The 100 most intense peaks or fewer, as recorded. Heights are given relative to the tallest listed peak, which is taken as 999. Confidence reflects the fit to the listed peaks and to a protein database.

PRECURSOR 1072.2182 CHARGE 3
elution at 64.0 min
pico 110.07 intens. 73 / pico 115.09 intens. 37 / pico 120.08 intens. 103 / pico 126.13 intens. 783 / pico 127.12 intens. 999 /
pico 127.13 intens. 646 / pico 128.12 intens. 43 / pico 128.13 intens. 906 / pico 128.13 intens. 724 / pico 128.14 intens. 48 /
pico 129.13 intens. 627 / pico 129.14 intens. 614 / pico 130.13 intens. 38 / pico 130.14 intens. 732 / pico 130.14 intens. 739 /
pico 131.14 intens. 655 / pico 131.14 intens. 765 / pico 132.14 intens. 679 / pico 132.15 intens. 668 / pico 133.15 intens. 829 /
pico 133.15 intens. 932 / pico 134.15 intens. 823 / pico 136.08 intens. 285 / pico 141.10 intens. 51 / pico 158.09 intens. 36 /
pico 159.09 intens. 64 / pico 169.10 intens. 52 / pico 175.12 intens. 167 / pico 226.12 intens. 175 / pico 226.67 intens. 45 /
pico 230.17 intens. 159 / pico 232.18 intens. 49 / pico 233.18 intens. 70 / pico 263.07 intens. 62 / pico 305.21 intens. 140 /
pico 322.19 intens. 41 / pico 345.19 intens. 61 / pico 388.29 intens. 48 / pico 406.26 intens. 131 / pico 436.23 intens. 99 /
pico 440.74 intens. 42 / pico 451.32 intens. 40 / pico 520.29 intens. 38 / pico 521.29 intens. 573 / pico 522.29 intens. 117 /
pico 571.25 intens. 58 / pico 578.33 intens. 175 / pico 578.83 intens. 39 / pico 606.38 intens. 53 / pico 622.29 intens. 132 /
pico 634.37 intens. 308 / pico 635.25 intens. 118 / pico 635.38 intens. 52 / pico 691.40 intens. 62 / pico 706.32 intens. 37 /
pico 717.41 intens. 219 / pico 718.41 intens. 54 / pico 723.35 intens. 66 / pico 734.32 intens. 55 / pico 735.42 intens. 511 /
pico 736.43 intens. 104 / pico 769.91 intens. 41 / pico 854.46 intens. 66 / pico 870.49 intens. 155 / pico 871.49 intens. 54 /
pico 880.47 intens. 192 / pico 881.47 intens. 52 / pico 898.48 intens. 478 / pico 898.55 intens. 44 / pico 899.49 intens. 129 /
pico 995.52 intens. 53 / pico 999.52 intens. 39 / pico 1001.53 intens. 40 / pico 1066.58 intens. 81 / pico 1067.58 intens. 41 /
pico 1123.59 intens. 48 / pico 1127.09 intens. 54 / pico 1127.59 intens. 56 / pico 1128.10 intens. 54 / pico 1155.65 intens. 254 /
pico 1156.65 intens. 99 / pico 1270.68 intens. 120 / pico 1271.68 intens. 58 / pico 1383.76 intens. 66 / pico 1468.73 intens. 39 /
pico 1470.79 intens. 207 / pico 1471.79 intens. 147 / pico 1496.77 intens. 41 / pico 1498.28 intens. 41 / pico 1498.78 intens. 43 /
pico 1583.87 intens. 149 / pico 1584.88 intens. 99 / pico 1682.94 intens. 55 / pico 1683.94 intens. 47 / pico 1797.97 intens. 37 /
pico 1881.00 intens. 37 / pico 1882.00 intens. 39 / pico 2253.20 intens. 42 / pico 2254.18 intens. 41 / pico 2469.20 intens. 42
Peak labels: [(175.12, "y1 +R"), (322.19, "y2 +F"), (436.23, "y3 +N"), (622.29, "y5 +GE"), (723.35, "y6 +T"), (1155.65, "y7 +K[TMTpro]"), (578.33, "y7++"), (1383.76, "y9 +ID"), (1470.79, "y10 +S"), (1583.87, "y11 +I"), (1682.94, "y12 +V"), (1797.97, "y13 +D"), (406.26, "b1 +[TMTpro]-T"), (521.29, "b2 +D"), (634.37, "b3 +I"), (735.42, "b4 +T"), (898.48, "b5 +Y"), (1066.58, "b7 +PA"), (1123.59, "b8 +G"), (1270.68, "b9 +F"), (158.09, "y1-NH3"), (706.32, "y6-NH3"), (1881.00, "y14-CH4SO"), (2253.20, "y18-CH4SO"), (717.41, "b4-H2O"), (880.47, "b5-H2O"), (1468.73, "b11-CH4SO"), (606.38, "a3"), (870.49, "a5"), (141.10, "internal PA-CO"), (169.10, "internal PA"), (226.12, "internal PAG"), (263.07, "internal M[Oxidation]D"), (635.25, "internal PAGFM[Oxidation]D"), (120.08, "immonium F"), (136.08, "immonium Y"), (305.21, "whole tag"), (126.13, "reporter"), (127.12, "reporter"), (127.13, "reporter"), (128.12, "reporter"), (128.13, "reporter"), (128.13, "reporter"), (128.14, "reporter"), (129.13, "reporter"), (129.14, "reporter"), (130.13, "reporter"), (130.14, "reporter"), (130.14, "reporter"), (131.14, "reporter"), (131.14, "reporter"), (132.14, "reporter"), (132.15, "reporter"), (133.15, "reporter"), (133.15, "reporter"), (134.15, "reporter"), (522.29, "b2 isotope"), (578.83, "y7++ isotope"), (635.38, "b3 isotope"), (718.41, "b4-H2O isotope"), (736.43, "b4 isotope"), (871.49, "a5 isotope"), (881.47, "b5-H2O isotope"), (899.49, "b5 isotope"), (1067.58, "b7 isotope"), (1156.65, "y7 isotope"), (1271.68, "b9 isotope"), (1471.79, "y10 isotope"), (1584.88, "y11 isotope"), (1683.94, "y12 isotope"), (1882.00, "y14-CH4SO isotope"), (2254.18, "y18-CH4SO isotope")]
Peptide call: [TMTpro]-TDITYPAGFM[Oxidation]DVISIDK[TMTpro]TGENFR 99%
Mods: a TMTpro tag on the N-terminus, oxidation on M10 and a TMTpro tag on K17 | Theoretical neutral mass: 3213.6513 Da | Explained intensity: 93% | Bonds covered: 19 of 22 | From protein: Small ribosomal subunit protein eS4, X isoform (RPS4X, P62701) | Location: 78-100 | Taxon: Homo sapiens | Order not shown by the fragments: P6-A7, I15-D16, G19-E20

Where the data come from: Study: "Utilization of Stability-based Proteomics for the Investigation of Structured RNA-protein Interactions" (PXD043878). The biological material was derived from Homo sapiens. Sample details: strain: LNCaP; material: nuclear lysate. Protease: trypsin. Instrument: Orbitrap Exploris 480; fragmentation: HCD.